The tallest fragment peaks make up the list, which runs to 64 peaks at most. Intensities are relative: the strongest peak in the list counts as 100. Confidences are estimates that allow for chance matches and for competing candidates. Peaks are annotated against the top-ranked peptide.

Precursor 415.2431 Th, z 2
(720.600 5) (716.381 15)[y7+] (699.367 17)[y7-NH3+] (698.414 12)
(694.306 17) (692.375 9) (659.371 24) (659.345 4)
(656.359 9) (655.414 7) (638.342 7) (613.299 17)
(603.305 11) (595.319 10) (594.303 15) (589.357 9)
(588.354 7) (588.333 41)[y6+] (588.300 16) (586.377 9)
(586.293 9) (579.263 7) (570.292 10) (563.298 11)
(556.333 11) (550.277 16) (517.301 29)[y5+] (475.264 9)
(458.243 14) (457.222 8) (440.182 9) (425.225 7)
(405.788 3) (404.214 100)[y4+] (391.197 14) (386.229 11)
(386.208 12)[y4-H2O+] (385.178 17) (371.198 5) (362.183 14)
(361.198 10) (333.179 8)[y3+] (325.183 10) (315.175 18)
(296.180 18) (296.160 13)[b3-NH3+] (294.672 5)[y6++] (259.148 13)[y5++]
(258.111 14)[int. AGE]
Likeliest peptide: LQALAGEK
Probability: 98%
Mods: none
Elemental formula: C36H64N10O12
Theoretical neutral mass: 828.4705 Da
Error: +1.4 ppm
From protein: ATP phosphoribosyltransferase regulatory subunit (hisZ, Q579Q7)
Taxon: Brucella abortus
Residues whose order the peaks leave open: G6-K8

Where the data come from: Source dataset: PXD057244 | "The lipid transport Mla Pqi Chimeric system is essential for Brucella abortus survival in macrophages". Sampled organism(s): Brucella abortus. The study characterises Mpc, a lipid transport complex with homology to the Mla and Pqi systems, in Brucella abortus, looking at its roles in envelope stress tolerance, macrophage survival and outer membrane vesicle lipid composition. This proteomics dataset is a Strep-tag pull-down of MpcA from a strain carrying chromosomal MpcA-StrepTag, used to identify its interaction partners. Digestion protease: trypsin. The mass spectrometer used for acquisition was timsTOF Pro.